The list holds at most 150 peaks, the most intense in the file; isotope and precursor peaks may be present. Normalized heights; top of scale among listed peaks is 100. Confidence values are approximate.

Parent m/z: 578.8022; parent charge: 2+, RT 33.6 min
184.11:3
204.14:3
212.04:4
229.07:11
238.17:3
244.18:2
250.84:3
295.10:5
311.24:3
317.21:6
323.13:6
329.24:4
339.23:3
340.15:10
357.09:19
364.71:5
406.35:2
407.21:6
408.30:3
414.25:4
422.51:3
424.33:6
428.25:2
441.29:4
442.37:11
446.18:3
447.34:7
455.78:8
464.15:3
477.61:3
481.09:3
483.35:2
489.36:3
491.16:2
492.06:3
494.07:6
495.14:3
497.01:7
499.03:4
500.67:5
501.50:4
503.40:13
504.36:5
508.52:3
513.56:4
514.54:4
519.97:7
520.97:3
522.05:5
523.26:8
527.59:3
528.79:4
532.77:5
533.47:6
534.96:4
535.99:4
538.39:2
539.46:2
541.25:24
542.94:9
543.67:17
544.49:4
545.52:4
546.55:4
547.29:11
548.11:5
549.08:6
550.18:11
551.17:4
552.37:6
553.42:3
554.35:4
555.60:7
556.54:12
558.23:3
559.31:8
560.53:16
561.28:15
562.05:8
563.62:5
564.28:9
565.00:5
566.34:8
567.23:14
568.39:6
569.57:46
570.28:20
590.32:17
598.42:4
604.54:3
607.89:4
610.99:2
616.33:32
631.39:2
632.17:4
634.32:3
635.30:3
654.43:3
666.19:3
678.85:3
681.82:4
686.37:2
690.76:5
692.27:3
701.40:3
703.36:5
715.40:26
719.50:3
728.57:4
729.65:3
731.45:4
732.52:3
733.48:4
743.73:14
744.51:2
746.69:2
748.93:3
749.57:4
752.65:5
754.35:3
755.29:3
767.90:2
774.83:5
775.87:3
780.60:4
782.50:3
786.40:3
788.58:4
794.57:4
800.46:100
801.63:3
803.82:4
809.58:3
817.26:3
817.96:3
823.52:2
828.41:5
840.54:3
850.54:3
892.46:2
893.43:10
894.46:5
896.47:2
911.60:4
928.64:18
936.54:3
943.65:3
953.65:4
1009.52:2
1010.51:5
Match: [Carbamidomethyl]-GNQPLSGELGK
Match probability: 0.80
Other possibilities: n/a
Observed mass: 1155.590 Da
Peak labels: y2 at 204.14, b2-NH3 at 212.04, b2 at 229.07, y3 at 317.21, b3-NH3 at 340.15, b3 at 357.09, y4 at 446.18, y5 at 503.40, y5 iso1 at 504.36, b5-NH3 at 550.18, b5-NH3 iso1 at 551.17, b5 at 567.23, b5 iso1 at 568.39, precursor-H2O^2 at 569.57, y6 at 590.32, y7 at 703.36, y8 at 800.46, y8 iso1 at 801.63, y9 at 928.64, b10 at 1010.51

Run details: The analysed material came from Staphylococcus aureus subsp. aureus str. Newman. The sample: strain: Newman; material: cells; medium: chemically defined medium without methionine; treatment: methionine addition after methionine deprivation; dose: 10 mM methionine; time: 240 min after methionine addition; method: Orbitrap Elite, label-free. The protease used was trypsin. The fragmentation method was CID. Fragment tolerance: 0.5 m/z.